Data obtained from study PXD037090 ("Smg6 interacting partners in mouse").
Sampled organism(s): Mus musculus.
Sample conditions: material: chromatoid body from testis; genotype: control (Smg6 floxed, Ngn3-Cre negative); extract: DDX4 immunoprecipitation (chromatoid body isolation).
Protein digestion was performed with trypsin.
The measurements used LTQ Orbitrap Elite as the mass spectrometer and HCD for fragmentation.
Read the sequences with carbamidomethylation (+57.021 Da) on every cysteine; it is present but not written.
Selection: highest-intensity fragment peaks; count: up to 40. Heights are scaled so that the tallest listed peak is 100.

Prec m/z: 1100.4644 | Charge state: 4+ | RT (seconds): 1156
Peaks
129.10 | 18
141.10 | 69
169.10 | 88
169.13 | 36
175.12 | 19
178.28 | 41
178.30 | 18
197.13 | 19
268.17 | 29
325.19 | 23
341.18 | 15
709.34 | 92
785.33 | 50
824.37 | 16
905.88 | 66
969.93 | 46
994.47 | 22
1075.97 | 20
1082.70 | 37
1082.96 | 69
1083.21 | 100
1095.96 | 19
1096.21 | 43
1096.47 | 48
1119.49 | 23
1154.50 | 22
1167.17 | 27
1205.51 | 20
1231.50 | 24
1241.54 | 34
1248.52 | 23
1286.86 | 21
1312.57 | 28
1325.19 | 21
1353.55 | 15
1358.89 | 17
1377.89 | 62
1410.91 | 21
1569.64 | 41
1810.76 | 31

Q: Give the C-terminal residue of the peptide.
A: Arginine (R)

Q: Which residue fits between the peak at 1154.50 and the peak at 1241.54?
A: It works out to 87.04, which fits serine (S) (residue mass 87.03).

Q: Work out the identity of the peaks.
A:
- 175.12: y1+ +R
- 709.34: y5+
- 824.37: y6+ +D
- 994.47: y8+ +GL
- 1154.50: y9+ +C
- 1241.54: y10+ +S
- 1312.57: y11+ +A
- 1569.64: y13+ +PC
- 1810.76: y16+ +PGS
- 905.88: y16++
- 969.93: y17++ +K
- 1075.97: y19++ +PD
- 1119.49: y20++ +S
- 1248.52: y22++ +EE
- 1167.17: y31+++
- 1205.51: y32+++ +D
- 1286.86: y34+++ +DE
- 1358.89: y36+++ +TD
- 1377.89: y37+++ +G
- 1410.91: y38+++ +V
- 1082.70: y39++++ +P
- 169.10: b2+ +AP
- 268.17: b3+ +V
- 325.19: b4+ +G
- 785.33: b8+
- 141.10: a2+
- 1095.96: p-H2O++++
- 1096.21: p-NH3++++
- 169.13: internal PV-CO
- 197.13: internal PV
- 341.18: internal PDK
- 1082.96: y39++++ 13C
- 1083.21: y39++++ 13C2
- 1096.47: p-NH3++++ 13C

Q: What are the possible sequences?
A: APVGTDDEDSGSATWEEREESPDKPGSPCASCGLDGQWYR
Conf.: 99%